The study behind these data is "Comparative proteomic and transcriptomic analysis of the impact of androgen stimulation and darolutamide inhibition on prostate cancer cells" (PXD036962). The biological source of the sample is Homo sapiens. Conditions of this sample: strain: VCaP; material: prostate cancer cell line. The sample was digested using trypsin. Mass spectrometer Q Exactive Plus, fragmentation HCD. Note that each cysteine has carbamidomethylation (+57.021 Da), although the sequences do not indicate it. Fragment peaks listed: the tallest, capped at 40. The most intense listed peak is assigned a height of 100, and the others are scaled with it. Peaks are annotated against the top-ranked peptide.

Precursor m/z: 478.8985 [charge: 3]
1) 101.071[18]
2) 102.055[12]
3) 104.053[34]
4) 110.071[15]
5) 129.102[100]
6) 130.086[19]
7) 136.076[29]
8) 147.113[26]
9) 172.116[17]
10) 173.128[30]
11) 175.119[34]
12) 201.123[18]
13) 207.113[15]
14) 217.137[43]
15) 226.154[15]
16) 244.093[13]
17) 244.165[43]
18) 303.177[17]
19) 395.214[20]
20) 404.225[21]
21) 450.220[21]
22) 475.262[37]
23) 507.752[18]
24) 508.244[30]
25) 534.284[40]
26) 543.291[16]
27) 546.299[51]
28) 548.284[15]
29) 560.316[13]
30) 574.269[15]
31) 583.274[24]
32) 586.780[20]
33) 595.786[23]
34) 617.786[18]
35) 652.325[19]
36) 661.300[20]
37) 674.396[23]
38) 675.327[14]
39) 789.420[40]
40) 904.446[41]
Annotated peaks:
y1 +R 175.119
y2 +Q 303.177
y4 +KE 560.316
y9 2+ 595.786
y10 2+ +L 652.325
y4-NH3 543.291
y9-H2O 2+ 586.780
a2 217.137
imm. Q 101.071
imm. E 102.055
imm. M 104.053
Ranking: {"MLEEEKDKEQR": "likely, 80%", "MRKDTDDIESPK": "long shot, 10%"}
More than one peptide fits the precursor and some of the fragments.
Observed mass: 1433.674 Da